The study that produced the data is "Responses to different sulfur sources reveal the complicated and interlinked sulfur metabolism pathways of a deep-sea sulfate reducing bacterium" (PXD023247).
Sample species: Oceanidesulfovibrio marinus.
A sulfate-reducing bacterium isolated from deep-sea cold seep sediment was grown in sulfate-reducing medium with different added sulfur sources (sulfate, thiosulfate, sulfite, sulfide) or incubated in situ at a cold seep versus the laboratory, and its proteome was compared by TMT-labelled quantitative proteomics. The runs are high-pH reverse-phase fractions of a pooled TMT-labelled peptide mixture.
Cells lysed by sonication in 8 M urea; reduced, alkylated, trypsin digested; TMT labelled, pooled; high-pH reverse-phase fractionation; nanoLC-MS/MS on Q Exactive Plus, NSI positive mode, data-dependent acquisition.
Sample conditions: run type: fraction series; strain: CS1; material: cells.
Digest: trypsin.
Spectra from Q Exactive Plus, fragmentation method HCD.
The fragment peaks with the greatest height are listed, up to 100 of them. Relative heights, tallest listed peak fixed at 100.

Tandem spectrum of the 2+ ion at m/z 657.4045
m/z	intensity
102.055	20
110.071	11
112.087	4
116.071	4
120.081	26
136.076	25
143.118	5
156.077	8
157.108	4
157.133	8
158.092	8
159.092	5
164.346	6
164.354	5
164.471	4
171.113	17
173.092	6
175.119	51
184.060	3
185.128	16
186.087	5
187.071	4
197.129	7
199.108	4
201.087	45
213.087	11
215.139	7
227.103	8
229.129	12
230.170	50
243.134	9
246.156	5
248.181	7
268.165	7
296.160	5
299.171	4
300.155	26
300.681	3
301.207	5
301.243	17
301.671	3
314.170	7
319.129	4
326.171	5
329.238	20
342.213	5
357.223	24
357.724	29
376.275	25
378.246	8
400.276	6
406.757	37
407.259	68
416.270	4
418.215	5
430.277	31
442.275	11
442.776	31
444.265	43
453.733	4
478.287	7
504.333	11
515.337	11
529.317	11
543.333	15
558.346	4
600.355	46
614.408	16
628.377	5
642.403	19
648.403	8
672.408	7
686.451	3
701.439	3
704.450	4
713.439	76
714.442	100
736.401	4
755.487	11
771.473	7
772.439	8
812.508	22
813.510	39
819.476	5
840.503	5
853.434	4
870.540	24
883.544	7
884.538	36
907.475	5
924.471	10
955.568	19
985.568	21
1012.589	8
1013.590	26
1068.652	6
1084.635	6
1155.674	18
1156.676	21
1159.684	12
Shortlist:
1. [TMT6plex]-VDVVLEALAR - 99%
Molecular formula: C56[13C]4H105N14[15N]O17
Calculated monoisotopic mass: 1312.7917 Da
Error: +2.1 ppm
Explained intensity: 29%
Bonds covered: 9 of 9
Observed mass: 1312.794 Da
Order not shown by the fragments: none
Annotation: Imm-E = 102.055, Imm-R-17 = 112.087, y1-18 = 157.108, y1-17 = 158.092, y1 = 175.119, y2-17 = 229.129, tag ion = 230.170, y2 = 246.156, a1 = 301.243, int. DVV = 314.170, b1 = 329.238, y3-17 = 342.213, a2 = 416.270, y4 = 430.277, b2 = 444.265, a3 = 515.337, b3 = 543.333, a4 = 614.408, b4 = 642.403, prec-18^2 = 648.403, y6 = 672.408, b5 = 755.487, y7 = 771.473, y8 = 870.540, b7 = 955.568, y9 = 985.568, b8 = 1068.652